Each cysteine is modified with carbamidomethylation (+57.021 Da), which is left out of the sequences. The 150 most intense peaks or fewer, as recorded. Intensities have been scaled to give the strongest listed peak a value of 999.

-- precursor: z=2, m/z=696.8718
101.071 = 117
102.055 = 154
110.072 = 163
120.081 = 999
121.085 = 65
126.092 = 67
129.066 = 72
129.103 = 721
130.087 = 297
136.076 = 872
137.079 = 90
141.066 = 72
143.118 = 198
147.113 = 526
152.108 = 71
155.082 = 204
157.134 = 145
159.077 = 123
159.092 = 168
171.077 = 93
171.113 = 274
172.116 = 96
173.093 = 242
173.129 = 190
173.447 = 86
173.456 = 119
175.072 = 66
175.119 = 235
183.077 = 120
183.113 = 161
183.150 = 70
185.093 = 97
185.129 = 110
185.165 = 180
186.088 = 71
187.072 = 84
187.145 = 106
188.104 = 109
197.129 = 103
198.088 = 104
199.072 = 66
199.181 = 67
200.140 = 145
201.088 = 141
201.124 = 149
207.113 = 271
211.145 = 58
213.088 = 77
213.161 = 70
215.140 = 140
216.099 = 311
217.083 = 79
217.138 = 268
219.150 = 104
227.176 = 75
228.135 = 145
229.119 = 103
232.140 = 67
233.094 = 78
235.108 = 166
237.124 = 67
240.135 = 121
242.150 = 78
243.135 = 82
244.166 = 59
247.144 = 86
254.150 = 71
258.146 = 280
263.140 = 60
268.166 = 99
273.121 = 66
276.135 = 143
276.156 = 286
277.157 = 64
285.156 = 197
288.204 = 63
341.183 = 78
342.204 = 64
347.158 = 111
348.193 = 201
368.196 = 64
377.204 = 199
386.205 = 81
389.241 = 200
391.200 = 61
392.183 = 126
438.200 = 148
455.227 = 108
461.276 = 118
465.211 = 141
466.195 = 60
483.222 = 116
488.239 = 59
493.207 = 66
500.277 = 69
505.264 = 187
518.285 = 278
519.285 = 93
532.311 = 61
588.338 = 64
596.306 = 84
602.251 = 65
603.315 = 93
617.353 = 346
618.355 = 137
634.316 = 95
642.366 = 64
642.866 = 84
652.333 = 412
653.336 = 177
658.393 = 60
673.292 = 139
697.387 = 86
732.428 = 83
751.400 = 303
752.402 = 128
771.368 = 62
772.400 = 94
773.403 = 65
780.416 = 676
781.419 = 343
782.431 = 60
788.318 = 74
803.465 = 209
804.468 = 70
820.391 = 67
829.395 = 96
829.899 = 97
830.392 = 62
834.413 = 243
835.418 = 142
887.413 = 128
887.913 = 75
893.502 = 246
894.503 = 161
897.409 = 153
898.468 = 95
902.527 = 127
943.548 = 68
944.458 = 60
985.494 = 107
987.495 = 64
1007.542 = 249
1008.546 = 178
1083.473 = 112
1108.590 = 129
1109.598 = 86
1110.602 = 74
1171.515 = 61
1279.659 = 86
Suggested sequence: LGNTNLYVEIEK
Estimated probability: 0.99
Alternative assignments: none
Elemental formula: C62H101N15O21; Calculated mass: 1391.7296 Da; Bond coverage: 11 of 11; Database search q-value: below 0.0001
Peak identities: {"147.113": "y1", "276.156": "y2", "389.241": "y3", "518.285": "y4", "617.353": "y5", "780.416": "y6", "893.502": "y7", "1007.542": "y8", "1108.590": "y9", "1279.659": "y11", "171.113": "b2", "285.156": "b3", "386.205": "b4", "129.103": "y1-H2O", "130.087": "y1-NH3", "258.146": "y2-H2O", "500.277": "y4-H2O", "368.196": "b4-H2O", "483.222": "b5-NH3", "596.306": "b6-NH3", "143.118": "a2", "273.121": "internal GNT", "342.204": "internal VEI", "391.200": "internal NLY", "392.183": "internal YVE", "505.264": "internal LYVE", "102.055": "Imm-E", "136.076": "Imm-Y", "137.079": "Imm-Y 13C", "277.157": "y2 13C", "519.285": "y4 13C", "618.355": "y5 13C", "781.419": "y6 13C", "894.503": "y7 13C", "1008.546": "y8 13C", "1109.598": "y9 13C", "1110.602": "y9 13C2"}

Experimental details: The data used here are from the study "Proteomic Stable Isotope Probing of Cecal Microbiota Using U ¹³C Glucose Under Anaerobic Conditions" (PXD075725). Cleaved with trypsin. Run on Orbitrap Fusion Lumos, fragmented with HCD.